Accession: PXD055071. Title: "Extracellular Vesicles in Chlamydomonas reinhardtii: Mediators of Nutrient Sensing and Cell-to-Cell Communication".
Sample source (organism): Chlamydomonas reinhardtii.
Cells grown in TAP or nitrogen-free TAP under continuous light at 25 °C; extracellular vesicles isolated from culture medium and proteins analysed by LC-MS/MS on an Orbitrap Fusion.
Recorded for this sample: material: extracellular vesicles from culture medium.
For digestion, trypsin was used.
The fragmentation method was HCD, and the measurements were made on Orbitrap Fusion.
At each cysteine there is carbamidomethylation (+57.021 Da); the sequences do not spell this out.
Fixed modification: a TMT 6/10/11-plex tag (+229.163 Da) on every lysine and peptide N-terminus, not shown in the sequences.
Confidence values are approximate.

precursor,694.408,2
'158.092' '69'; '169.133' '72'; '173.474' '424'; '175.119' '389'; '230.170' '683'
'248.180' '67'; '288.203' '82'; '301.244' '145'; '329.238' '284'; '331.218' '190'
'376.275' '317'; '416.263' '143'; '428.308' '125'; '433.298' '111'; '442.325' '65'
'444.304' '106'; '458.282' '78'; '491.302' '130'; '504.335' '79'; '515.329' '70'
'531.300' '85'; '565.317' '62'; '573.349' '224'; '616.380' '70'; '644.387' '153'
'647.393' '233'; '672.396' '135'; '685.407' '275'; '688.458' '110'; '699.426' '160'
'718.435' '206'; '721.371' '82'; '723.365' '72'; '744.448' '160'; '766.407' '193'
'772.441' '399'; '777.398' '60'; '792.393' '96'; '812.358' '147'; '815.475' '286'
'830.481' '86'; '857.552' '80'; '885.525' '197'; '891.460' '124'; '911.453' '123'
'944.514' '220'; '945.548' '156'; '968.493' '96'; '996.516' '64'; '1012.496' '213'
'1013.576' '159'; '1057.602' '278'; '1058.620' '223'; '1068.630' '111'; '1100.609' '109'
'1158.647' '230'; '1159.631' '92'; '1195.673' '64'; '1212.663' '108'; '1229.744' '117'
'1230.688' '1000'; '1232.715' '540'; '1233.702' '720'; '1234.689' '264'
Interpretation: TLEAQLQSLR [very high]
Modifications: only the fixed ones | Formula: C57[13C]4H107N16[15N]O19 | Calculated mass: 1386.8034 Da | Intensity explained: 34% | Bond coverage: 9 of 9 | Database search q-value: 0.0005 | Taxon: Chlamydomonas reinhardtii | Precursor neutral mass: 1386.801 Da | Order not fixed by the main ion series: none
Peak labels: 158.092 = y1-NH3, 175.119 = y1, 230.170 = tag ion, 288.203 = y2, 331.218 = b1, 444.304 = b2, 573.349 = b3, 616.380 = y5, 644.387 = b4, 685.407 = prec-H2O^2+, 744.448 = y6, 772.441 = b5, 815.475 = y7, 885.525 = b6, 944.514 = y8, 1013.576 = b7, 1057.602 = y9, 1100.609 = b8, 1195.673 = b9-H2O